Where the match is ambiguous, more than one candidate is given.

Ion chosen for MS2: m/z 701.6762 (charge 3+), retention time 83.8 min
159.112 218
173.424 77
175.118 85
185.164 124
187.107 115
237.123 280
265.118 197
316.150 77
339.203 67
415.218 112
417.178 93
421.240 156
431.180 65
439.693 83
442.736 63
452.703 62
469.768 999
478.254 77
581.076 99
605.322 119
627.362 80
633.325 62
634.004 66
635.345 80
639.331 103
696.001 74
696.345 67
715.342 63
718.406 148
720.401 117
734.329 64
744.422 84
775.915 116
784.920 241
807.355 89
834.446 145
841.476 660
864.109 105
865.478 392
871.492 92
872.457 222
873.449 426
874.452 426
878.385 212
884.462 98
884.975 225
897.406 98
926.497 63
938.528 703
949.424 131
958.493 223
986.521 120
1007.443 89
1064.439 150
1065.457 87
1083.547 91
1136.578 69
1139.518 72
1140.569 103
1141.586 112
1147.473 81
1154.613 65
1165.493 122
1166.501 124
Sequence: YAHYGTNAADTPPVEEIVR (strong, 90%)
Mods: none
Elemental formula: C93H139N25O31
Theoretical neutral mass: 2102.0069 Da
Intensity explained: 39%
Bonds covered: 8 of 18
Taxon: [Clostridium] asparagiforme
Neutral mass: 2102.007 Da
Order taken from the database: Y1-N7, V14-V18
Fragment ions: 175.118 = y1; 421.240 = y7^2; 431.180 = b8-NH3^2; 439.693 = b8^2; 469.768 = y8^2; 696.001 = precursor-NH3^3; 744.422 = y6; 807.355 = b7; 841.476 = y7; 878.385 = b8; 938.528 = y8; 949.424 = b9; 1064.439 = b10; 1136.578 = y10-H2O; 1147.473 = b11-H2O; 1154.613 = y10; 1165.493 = b11; 1166.501 = b11+i

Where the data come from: Peptides were generated by digestion with trypsin. Measured on Orbitrap Fusion.